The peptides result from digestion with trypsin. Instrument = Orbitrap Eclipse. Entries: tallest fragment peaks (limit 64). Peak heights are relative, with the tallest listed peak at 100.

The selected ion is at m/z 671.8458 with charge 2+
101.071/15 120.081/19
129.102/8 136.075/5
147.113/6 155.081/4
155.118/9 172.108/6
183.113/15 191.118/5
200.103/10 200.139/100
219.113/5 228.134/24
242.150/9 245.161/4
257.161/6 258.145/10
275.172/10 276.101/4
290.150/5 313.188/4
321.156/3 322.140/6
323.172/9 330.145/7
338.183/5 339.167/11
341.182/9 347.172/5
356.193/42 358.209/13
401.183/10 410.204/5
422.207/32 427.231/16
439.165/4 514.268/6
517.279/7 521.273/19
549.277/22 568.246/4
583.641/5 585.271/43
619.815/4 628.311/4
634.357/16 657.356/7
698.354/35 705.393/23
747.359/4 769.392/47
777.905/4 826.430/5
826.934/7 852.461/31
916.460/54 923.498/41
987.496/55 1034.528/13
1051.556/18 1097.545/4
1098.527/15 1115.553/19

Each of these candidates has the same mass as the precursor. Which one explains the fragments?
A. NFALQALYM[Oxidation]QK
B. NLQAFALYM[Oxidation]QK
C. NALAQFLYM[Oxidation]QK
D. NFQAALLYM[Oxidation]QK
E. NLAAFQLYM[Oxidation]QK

B, NLQAFALYM[Oxidation]QK. Matched b and y ions per candidate: 6 for A, 12 for B, 5 for C, 5 for D and 8 for E.

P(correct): 99%
Assigned peaks: {"101.071": "Imm-Q", "120.081": "Imm-F", "129.102": "y1-18", "136.075": "Imm-Y", "147.113": "y1", "172.108": "int QA-28", "191.118": "int AF-28", "200.103": "int QA", "200.139": "a2", "219.113": "int AF", "228.134": "b2", "242.150": "int LQ", "257.161": "y2-18", "258.145": "y2-17", "275.172": "y2", "276.101": "int M[Oxidation]Q", "290.150": "int AFA", "313.188": "int LQA", "338.183": "b3-18", "339.167": "b3-17", "347.172": "int QAF", "356.193": "b3", "358.209": "y3-64", "410.204": "b4-17", "422.207": "y3", "427.231": "b4", "439.165": "int YM[Oxidation]Q", "521.273": "y4-64", "568.246": "y4-17", "585.271": "y4", "628.311": "b6-17", "634.357": "y5-64", "698.354": "y5", "705.393": "y6-64", "769.392": "y6", "852.461": "y7-64", "916.460": "y7", "923.498": "y8-64", "987.496": "y8", "1051.556": "y9-64", "1098.527": "y9-17", "1115.553": "y9"}